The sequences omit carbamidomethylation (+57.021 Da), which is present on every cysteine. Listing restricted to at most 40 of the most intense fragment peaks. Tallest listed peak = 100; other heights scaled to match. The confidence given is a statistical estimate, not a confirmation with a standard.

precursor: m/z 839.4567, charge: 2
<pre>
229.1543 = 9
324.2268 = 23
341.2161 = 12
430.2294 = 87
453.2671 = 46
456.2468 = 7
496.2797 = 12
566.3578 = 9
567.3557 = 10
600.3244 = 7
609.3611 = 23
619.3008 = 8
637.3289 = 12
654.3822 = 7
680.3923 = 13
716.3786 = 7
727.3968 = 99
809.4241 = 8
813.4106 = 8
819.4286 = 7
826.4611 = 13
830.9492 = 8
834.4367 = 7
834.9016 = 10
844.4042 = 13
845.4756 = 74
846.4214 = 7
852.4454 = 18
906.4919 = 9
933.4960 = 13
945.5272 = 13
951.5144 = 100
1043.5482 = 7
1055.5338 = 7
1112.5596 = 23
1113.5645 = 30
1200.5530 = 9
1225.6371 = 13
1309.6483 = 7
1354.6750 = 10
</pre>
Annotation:
430.2294  y4
727.3968  y7 +PSL
826.4611  y8 +V
1055.5338  y10 +DN
1112.5596  y11 +G
1225.6371  y12 +L
1354.6750  y13 +E
324.2268  b3 +(+26)-LAI
453.2671  b4 +E
566.3578  b5 +L
852.4454  b8 +GDN
951.5144  b9 +V
834.4367  b8-18
933.4960  b9-18
830.9492  precursor-17^2+
1113.5645  y11 isotope
Candidates:
* (+26)-LAIELGDNVPSLPEGK [low]
Measured neutral mass: 1676.899 Da

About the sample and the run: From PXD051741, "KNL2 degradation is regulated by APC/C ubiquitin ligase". This sample is of Arabidopsis thaliana origin. Recorded for this sample: extract: IgG bead affinity purification, in-gel tryptic digest. Peptides were generated by digestion with trypsin. These spectra were measured on maXis.